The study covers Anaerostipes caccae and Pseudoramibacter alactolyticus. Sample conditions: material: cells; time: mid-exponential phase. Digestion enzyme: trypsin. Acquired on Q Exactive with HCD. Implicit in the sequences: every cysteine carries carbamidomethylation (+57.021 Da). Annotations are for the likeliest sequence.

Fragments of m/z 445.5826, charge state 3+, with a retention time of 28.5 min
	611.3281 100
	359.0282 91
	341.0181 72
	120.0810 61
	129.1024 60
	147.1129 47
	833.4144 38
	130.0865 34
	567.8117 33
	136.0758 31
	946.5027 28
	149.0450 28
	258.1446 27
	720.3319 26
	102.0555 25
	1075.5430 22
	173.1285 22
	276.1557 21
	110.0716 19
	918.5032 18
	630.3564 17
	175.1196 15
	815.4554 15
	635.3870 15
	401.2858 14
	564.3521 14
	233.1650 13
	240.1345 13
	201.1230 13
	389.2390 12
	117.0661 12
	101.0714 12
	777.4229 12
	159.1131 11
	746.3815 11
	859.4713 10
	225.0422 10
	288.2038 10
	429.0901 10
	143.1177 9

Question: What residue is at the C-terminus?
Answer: K (lysine).

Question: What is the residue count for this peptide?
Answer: Peptide length = 11 residues.

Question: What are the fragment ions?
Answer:
y1 +K: 147.11
y2 +E: 276.16
y3 +L: 389.24
y7: 815.46
y9 2+ +YR: 567.81
y10 2+ +S: 611.33
b2 +LS: 201.12
b7: 833.41
b8 +L: 946.50
y1-H2O: 129.10
y1-NH3: 130.09
y2-H2O: 258.14
a2: 173.13
a8: 918.50
imm. E: 102.06
imm. Y: 136.08

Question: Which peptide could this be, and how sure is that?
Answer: LSYRPSELLEK
Posterior probability: 99%
Other contenders: none